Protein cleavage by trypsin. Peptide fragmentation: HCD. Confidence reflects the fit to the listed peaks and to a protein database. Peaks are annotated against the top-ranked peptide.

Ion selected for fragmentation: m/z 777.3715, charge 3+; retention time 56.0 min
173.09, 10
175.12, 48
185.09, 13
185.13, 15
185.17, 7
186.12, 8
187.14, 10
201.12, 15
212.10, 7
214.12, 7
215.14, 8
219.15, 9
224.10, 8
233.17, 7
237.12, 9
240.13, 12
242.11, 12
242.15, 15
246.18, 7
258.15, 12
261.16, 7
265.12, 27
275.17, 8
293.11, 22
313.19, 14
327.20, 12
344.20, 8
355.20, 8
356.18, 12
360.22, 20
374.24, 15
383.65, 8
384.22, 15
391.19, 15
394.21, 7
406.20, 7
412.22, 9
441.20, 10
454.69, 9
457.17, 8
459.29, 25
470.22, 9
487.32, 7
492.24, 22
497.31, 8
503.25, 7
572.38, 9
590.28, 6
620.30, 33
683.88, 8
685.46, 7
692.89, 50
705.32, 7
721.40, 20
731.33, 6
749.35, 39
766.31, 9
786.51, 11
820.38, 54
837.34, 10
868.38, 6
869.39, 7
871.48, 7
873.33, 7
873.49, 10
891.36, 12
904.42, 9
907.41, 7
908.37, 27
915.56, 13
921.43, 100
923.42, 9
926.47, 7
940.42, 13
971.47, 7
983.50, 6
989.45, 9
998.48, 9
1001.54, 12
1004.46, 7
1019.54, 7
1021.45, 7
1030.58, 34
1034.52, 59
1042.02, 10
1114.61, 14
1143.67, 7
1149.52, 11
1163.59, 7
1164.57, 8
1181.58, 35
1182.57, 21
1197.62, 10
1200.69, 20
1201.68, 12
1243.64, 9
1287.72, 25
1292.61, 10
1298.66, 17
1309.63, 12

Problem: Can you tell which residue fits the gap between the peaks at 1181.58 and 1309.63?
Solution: The peaks are 128.05 apart, matching glutamine (Q) with residue mass 128.06.

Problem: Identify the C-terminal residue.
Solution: R (arginine).

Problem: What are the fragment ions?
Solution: {"175.12": "y1 +R", "391.19": "y3 +TD", "492.24": "y4 +T", "620.30": "y5 +Q", "749.35": "y6 +E", "820.38": "y7 +A", "921.43": "y8 +T", "1034.52": "y9 +L", "1181.58": "y10 +F", "1309.63": "y11 +Q", "293.11": "b2 +YE", "766.31": "b7", "837.34": "b8 +A", "908.37": "b9 +A", "1021.45": "b10 +L", "1149.52": "b11 +Q", "731.33": "y6-H2O", "904.42": "y8-NH3", "1163.59": "y10-H2O", "1164.57": "y10-NH3", "1292.61": "y11-NH3", "891.36": "b9-NH3", "265.12": "a2", "173.09": "int TA", "185.13": "int AL", "187.14": "int LT-CO", "214.12": "int AAA", "215.14": "int LT", "233.17": "int FL-CO", "242.15": "int LQ", "261.16": "int FL", "313.19": "int ALQ", "327.20": "int AAAL", "384.22": "int AALQ"}

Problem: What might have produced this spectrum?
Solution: YESSNNAAALQFLTAEQTTDR
Confidence in the match: firm
Not ruled out: -

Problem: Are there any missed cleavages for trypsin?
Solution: Missed cleavages: none.

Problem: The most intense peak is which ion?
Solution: The m/z 921.43 peak is y8, meaning the last 8 residues (TAEQTTDR), charge 1+.

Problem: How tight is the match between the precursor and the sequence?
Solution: The calculated m/z is 777.3680, so the error is +4.5 ppm.